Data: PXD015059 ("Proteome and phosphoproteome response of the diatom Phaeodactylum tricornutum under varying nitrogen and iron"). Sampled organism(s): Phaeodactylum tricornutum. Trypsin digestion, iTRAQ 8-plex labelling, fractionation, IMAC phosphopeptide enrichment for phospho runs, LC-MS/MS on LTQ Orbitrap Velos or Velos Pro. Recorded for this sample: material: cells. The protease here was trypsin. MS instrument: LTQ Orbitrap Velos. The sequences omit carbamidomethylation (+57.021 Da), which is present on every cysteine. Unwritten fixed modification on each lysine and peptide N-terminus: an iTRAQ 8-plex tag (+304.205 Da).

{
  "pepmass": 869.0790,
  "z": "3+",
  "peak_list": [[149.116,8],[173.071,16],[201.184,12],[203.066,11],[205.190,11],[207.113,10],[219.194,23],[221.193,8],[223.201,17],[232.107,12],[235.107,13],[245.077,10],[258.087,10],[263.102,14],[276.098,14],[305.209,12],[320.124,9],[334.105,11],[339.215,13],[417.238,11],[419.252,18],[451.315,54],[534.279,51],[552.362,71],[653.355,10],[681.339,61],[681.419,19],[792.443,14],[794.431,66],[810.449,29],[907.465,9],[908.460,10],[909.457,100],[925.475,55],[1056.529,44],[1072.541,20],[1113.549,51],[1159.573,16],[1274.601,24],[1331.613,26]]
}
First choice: NDFIDFGW[Dioxidation]DSFDEETK
Estimated confidence: good, 90%
Mods: dioxidation on W8 | Elemental formula: C103[13C]14H165N25[15N]2O40 | Theoretical neutral mass: 2604.2118 Da | Share of listed intensity explained: 82% | Cleavages seen: 14 of 15 | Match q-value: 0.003 | Precursor neutral mass: 2604.215 Da | Residues whose order the peaks leave open: none
Interpreted peaks:
b5	909.457
y2	552.362
b4	794.431
b3	681.339
y5	925.475
y1	451.315
b2	534.279
b7	1113.549
b6	1056.529
y4	810.449
b8	1331.613
y8	1274.601
y6	1072.541
b1	419.252
y7	1159.573
internal-DF	263.102
y4-H2O	792.443
internal-GW[Dioxidation]	276.098
internal-SF	235.107
tag ion	305.209
internal-DS	203.066
a3	653.355
internal-SF-CO	207.113
internal-DE	245.077
internal-DFG	320.124
y5-H2O	907.465